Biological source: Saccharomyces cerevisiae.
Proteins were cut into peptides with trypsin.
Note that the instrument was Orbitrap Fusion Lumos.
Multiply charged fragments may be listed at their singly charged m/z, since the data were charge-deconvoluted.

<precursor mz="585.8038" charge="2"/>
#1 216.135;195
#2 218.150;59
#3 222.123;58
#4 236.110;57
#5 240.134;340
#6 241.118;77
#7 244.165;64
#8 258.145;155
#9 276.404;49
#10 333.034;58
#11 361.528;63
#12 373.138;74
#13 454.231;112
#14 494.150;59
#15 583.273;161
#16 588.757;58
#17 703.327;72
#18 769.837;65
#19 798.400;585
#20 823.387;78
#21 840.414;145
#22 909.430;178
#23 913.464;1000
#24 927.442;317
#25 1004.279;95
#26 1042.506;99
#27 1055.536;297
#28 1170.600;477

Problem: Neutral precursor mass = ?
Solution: The neutral mass is 1169.593 Da, from (m/z − 1.00728) × 2.

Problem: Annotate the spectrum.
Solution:
ion	m/z
y2	244.165
y6	703.327
y8	913.464
y9	1042.506
b2	258.145
b7	840.414
b8	927.442
b9	1055.536
y7-H2O	798.400
b2-H2O	240.134
b2-NH3	241.118
b7-NH3	823.387
b8-H2O	909.430
precursor	1170.600
internal SK	216.135
internal NEE	373.138
internal EPLN	454.231
internal PLNEE	583.273

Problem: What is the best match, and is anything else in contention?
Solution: KEPLNEESKP
Estimated confidence: 0.99

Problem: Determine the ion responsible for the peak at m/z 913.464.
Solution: For m/z 913.464, the assignment is y8: the last 8 residues (PLNEESKP), charge 1+.

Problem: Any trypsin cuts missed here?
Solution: 1 left uncut: after K1.

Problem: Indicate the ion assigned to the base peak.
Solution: Ion: y8. m/z: 913.464. Corresponds to the last 8 residues (PLNEESKP), charge 1+.